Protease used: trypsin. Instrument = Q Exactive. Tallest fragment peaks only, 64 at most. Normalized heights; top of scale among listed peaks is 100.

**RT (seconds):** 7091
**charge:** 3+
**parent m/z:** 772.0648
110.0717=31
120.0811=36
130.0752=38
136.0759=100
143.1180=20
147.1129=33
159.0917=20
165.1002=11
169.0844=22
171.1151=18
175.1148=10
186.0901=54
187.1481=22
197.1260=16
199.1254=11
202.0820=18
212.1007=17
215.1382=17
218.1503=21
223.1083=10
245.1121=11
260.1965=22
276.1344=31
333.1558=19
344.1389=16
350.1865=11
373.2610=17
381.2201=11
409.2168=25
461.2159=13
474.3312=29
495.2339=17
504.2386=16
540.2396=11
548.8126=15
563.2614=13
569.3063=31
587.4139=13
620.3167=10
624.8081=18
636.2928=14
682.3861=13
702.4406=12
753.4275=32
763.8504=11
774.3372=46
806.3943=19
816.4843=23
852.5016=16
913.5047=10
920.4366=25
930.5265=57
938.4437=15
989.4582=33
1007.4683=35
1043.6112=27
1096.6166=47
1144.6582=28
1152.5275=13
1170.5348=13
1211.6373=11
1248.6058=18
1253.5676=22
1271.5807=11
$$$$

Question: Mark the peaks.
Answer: 136.0759 (imm Y), 930.5265 (y8+), 1007.4683 (b9+), 989.4582 (b9-H2O+), 147.1129 (y1+), 110.0717 (imm H), 474.3312 (y4+), 1144.6582 (y10+), 1043.6112 (y9+), 920.4366 (b8+), 409.2168 (b4+), 816.4843 (y7+), 1253.5676 (b11-H2O+), 260.1965 (y2+), 159.0917 (imm W), 143.1180 (a2+), 806.3943 (b7+), 171.1151 (b2+), 202.0820 (internal NS), 215.1382 (internal TL), 495.2339 (b9-H2O++), 504.2386 (b9++), 636.2928 (b11++), 1152.5275 (b10-H2O+), 587.4139 (y5+), 1170.5348 (b10+), 702.4406 (y6+), 1271.5807 (b11+), 913.5047 (y8-NH3+), 620.3167 (b6+)

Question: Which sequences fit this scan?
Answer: AVTHPNWNSYTLNNDITLLK
Conf.: 99%
Not ruled out: none close
Another precursor seems to contribute: ANFQISNSDEDPFVAIHVDAK (3+), giving 218.1503 (y2+), 333.1558 (b3+), 461.2159 (b4+), 569.3063 (y5+), 682.3861 (y6+), 753.4275 (y7+), 1096.6166 (y10+), 1211.6373 (y11+)